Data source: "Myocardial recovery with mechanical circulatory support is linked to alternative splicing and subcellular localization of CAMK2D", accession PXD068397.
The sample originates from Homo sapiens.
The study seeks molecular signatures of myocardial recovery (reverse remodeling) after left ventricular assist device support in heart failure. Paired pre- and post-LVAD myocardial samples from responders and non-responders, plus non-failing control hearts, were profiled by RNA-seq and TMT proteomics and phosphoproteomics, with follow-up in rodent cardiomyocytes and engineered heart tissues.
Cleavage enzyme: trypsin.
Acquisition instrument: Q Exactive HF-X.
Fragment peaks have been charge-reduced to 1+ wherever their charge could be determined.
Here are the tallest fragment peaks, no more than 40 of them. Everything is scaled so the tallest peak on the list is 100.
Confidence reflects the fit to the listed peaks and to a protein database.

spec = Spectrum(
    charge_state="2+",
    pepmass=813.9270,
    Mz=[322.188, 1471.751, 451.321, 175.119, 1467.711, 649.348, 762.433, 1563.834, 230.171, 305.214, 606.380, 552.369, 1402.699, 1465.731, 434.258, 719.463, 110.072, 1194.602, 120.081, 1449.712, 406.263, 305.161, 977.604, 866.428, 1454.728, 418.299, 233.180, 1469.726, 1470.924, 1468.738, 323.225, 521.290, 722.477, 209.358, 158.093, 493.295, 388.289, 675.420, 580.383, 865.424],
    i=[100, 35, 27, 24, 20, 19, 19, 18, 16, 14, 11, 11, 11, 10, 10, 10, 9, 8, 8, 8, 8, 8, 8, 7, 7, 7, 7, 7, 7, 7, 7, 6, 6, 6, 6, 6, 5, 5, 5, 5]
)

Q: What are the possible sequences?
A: (+304.21)-ESQLPTVMDFR
Confidence: 99%
Close rivals: none

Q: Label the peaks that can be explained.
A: 322.188 y(2); 175.119 y(1); 649.348 b(3); 762.433 b(4); 305.214 tag ion; 434.258 b(1); 120.081 immonium F; 406.263 a(1); 305.161 y(2)-17; 521.290 b(2); 158.093 y(1)-17; 493.295 a(2); 865.424 y(7)

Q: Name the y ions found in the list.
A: y1, y2 and y7.

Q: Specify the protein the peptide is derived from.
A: Apolipoprotein B-100 (APOB, P04114), residues 621 to 631.

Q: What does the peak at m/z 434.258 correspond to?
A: The peak at m/z 434.258 is assigned to b(1), which represents the first residue (E), charge 1+.